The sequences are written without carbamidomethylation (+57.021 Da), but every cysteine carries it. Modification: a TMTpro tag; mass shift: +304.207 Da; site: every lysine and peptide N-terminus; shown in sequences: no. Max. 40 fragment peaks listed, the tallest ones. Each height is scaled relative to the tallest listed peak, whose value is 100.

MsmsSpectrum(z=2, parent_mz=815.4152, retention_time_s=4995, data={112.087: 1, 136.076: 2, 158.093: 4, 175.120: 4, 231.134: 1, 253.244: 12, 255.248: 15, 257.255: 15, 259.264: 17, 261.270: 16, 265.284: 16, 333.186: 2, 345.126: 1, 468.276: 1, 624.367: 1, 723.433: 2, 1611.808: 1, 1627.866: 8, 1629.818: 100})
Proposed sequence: YGVVVCEADTGR
Match confidence: 90%
Alternative assignments: nothing close
Mods: only the fixed ones
Formula: C63[13C]7H113N17[15N]2O23S
Calculated monoisotopic mass: 1628.8153 Da
Precursor error: +0.3 ppm
Bonds covered: 5 of 11
Stretches of unproven order: G2-V3, V5-D9, T10-G11
Peak identities: 175.120 -> y1 | 333.186 -> y3 | 468.276 -> b1 | 624.367 -> b3 | 723.433 -> b4 | 158.093 -> y1-NH3 | 1629.818 -> precursor | 112.087 -> imm R-NH3 | 136.076 -> imm Y

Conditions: The sample analysed here came from Cricetulus griseus. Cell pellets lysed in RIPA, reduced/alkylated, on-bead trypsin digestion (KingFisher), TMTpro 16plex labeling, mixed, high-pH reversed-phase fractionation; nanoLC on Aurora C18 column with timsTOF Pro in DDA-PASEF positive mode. Recorded for this sample: run type: fraction series; strain: CHO-K1 GS; material: cells; extract: tryptic peptides, high pH reversed-phase fraction; fraction: fraction 2. The enzyme used for digestion was trypsin. Spectra from timsTOF Pro.